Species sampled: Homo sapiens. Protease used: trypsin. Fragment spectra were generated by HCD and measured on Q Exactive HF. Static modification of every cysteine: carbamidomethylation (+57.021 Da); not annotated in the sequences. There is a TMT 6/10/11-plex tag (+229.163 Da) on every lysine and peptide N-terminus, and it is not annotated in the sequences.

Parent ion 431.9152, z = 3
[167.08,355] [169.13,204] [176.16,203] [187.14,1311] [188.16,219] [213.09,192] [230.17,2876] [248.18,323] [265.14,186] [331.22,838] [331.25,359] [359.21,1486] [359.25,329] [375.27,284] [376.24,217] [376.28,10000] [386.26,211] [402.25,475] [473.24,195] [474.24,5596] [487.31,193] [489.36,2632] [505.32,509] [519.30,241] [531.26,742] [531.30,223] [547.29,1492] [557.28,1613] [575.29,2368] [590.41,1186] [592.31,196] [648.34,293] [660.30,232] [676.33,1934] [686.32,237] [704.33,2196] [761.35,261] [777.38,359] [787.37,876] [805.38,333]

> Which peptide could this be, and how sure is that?
EDTETIK, probable

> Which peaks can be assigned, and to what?
230.17  tag ion
331.22  a1
359.21  b1
359.25  y1-NH3
376.28  y1
474.24  b2
489.36  y2
547.29  a3
557.28  b3-H2O
575.29  b3
590.41  y3
676.33  a4
686.32  b4-H2O
704.33  b4
777.38  a5
787.37  b5-H2O
805.38  b5

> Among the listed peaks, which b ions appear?
b1, b2, b3, b4 and b5.

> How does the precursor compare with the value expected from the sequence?
The calculated m/z equals 431.9149; accordingly, the error equals +0.6 ppm.

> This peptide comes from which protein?
Glutamine--fructose-6-phosphate aminotransferase [isomerizing] 1 (GFPT1, Q06210), residues 641 to 647; number of other genes with the same peptide: 1.